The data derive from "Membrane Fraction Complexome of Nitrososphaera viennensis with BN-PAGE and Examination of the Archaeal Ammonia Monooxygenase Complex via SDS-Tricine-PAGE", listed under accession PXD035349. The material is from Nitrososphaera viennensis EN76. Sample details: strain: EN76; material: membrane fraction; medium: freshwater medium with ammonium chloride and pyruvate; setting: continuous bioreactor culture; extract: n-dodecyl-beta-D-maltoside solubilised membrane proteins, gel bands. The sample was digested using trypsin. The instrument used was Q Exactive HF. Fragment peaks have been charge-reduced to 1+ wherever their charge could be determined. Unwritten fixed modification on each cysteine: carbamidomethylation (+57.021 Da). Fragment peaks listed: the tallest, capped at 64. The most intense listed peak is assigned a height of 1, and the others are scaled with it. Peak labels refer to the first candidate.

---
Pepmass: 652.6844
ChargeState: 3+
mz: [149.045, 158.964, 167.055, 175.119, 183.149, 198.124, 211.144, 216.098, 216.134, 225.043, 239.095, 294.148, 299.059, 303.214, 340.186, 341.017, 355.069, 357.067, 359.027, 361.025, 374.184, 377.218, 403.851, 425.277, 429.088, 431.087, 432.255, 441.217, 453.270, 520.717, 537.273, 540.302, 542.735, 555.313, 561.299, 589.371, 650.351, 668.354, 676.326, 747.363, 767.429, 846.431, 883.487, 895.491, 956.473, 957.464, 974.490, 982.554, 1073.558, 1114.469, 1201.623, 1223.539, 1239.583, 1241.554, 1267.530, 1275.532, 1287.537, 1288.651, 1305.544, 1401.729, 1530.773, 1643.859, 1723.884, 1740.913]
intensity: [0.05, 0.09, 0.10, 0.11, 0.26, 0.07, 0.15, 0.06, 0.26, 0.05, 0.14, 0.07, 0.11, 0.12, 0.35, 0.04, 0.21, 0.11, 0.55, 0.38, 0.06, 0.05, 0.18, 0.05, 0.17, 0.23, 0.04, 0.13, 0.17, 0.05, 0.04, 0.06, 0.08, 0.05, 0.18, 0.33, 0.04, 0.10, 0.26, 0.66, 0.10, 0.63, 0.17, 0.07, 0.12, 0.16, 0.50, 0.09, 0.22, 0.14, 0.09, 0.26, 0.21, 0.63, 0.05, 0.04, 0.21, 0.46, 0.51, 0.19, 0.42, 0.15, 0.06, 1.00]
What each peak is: y1 (175.119), y2 (303.214), y3 (432.255), y4 (561.299), y5 (676.326), y6 (747.363), y6^2 (374.184), y7 (846.431), y8 (974.490), y9 (1073.558), y10 (1201.623), y11 (1288.651), y12 (1401.729), y13 (1530.773), y14 (1643.859), y15 (1740.913), b2 (216.134), b5 (555.313), b8 (883.487), b9 (982.554), y8-H2O (956.473), y8-NH3 (957.464), y15-NH3 (1723.884), b2-H2O (198.124), int(PI-CO) (183.149), int(PI) (211.144), int(SQ) (216.098), int(PIE) (340.186), int(PIEI) (453.270), int(PIEIS) (540.302)
Assignment: SKPIEISQVQVADEEKR [0.99]
Molecular formula: C83H142N24O30; Theoretical neutral mass: 1955.0324 Da; Error: -0.5 ppm; Backbone bonds with an ion: 15 of 16; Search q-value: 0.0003; Protein: succinate dehydrogenase (sdhA, A0A060HMQ1); Organism: Nitrososphaera viennensis